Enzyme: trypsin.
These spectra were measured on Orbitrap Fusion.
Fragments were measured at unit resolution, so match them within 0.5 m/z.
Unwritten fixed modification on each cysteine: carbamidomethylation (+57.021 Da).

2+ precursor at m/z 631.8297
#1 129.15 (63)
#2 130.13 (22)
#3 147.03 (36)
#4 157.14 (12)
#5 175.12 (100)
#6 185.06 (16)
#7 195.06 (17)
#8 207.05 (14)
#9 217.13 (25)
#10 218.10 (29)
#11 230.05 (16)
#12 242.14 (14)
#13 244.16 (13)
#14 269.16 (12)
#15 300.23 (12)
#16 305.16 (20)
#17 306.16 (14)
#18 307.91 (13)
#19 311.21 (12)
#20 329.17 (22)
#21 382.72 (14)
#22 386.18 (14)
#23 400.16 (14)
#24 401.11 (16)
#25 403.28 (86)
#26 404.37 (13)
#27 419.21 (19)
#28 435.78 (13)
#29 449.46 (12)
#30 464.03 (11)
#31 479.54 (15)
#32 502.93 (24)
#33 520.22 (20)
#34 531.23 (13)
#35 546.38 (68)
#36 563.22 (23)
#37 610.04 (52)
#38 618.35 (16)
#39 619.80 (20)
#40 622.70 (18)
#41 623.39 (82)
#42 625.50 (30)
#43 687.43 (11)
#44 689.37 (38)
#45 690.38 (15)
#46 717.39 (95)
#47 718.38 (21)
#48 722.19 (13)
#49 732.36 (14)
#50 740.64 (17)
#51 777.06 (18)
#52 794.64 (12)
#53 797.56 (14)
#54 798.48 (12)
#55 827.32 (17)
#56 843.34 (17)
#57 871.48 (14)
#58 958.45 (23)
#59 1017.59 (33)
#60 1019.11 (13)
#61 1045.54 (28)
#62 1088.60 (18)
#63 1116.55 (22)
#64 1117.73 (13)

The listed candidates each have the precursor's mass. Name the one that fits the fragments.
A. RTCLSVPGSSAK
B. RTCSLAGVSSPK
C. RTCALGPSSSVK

RTCLSVPGSSAK (A). The b and y ion matches total 16 for A, 7 for B and 5 for C.

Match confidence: 99%
Assignments: 147.03: y1, 218.10: y2, 305.16: y3, 546.38: y6, 732.36: y8, 531.23: b4, 618.35: b5, 717.39: b6, 871.48: b8, 958.45: b9, 1045.54: b10, 1116.55: b11, 400.16: b3-H2O, 401.11: b3-NH3, 129.15: a1, 622.70: precursor-H2O^2, 718.38: b6 iso1, 1117.73: b11 iso1